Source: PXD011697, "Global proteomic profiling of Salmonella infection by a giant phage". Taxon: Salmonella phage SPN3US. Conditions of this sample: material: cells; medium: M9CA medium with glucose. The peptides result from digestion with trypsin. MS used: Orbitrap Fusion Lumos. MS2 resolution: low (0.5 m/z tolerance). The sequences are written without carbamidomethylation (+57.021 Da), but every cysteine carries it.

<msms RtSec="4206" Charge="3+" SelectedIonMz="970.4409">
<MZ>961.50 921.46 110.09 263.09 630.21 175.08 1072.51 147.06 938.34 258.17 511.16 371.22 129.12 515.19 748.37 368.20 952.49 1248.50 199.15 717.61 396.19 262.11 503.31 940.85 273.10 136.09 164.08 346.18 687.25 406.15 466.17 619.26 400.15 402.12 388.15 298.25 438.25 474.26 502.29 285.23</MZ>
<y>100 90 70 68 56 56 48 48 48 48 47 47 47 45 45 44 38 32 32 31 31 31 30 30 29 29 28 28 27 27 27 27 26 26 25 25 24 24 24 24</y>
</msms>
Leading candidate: MVDFHGWM(ox)MPLHYGSQLDEHHAVR
P(correct): 0.50
Other candidates: MVDFHGWMM(ox)PLHYGSQLDEHHAVR (prob. 0.40)
The peaks do not settle the modification site.
Measured neutral mass: 2908.301 Da
Fragment matches (best match):
* 110.09 = imm. H
* 136.09 = imm. Y
* 175.08 = y1
* 346.18 = b3
* 511.16 = b8 2+ or y13-H2O 3+
* 619.26 = y5
* 630.21 = b5
* 687.25 = b6
* 748.37 = y6
* 1072.51 = b18-H2O 2+
* 1248.50 = b10 or y11